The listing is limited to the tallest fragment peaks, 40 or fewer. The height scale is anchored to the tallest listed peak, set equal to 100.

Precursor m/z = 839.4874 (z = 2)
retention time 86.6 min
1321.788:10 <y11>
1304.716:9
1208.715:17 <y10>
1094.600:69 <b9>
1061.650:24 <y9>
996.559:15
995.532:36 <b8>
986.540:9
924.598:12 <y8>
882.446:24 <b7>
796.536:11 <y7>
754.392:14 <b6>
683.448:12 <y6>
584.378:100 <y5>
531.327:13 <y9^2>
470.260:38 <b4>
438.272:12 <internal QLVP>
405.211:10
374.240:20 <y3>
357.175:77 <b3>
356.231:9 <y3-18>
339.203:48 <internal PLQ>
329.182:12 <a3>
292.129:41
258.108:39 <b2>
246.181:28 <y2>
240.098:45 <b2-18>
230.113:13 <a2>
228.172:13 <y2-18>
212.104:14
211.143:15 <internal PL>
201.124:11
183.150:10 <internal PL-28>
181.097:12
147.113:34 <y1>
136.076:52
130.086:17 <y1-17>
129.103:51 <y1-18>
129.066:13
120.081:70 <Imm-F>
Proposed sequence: (ac)-SQVLFHQLVPLQVK
P(correct): 99%
Modifications: acetylation on the N-terminus
Monoisotopic mass: 1676.9614 Da
Precursor error: -0.7 ppm
Cleavages seen: 11 of 13
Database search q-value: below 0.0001
Protein's organism: Homo sapiens
Precursor neutral mass: 1676.960 Da
Order not shown by the fragments: S1-Q2, P10-L11

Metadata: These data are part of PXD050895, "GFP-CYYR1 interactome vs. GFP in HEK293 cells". Organism(s): Homo sapiens. Proteins were proteolysed with trypsin. Data were collected with HCD fragmentation on Q Exactive HF-X.